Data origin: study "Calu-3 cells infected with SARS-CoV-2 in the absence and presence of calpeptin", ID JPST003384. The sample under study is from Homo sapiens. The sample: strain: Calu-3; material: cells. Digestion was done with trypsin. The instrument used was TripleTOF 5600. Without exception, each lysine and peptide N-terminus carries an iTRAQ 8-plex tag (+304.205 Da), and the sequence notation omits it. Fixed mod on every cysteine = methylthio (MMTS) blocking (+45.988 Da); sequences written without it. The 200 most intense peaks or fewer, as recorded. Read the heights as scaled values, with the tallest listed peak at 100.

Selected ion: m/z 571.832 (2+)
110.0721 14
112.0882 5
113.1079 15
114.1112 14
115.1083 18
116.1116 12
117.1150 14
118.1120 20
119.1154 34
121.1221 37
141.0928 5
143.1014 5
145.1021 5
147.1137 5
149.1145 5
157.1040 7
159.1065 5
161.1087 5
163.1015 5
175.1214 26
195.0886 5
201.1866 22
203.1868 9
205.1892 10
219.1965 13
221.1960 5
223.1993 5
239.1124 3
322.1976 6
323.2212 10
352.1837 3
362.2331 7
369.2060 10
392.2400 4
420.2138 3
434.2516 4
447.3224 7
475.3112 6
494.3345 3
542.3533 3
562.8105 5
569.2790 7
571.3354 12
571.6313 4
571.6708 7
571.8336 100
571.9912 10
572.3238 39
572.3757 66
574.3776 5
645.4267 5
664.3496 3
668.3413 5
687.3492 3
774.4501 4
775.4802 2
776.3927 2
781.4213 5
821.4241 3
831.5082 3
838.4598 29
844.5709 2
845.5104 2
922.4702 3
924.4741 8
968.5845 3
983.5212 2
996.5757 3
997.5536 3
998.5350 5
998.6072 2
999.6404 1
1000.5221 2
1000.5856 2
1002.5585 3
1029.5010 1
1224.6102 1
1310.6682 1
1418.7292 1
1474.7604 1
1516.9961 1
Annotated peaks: y1 175.1214 | y3 369.2060 | y5 569.2790 | y6 668.3413 | y7 781.4213 | b1 362.2331 | b2 475.3112 | b3 574.3776 | b4 645.4267 | b5 774.4501 | a2 447.3224 | prec++ 571.8336 | imm(H) 110.0721 | imm(R-NH3) 112.0882 | reporter ion 113.1079 | reporter ion 114.1112 | reporter ion 115.1083 | reporter ion 116.1116 | reporter ion 117.1150 | reporter ion 118.1120 | reporter ion 119.1154 | reporter ion 121.1221
What it could be:
1. GLVAEGHR (0.99)
Modifications: only the fixed ones; Chemical formula: C42[13C]7H83N16[15N]O14; Monoisotopic mass: 1141.6511 Da; Matched intensity: 49%; Bond coverage: 6 of 7; Protein match: Vinculin (VCL, P18206); Protein positions: 521-528; Organism: Homo sapiens; Measured neutral mass: 1141.649 Da; Stretches of unproven order: G6-H7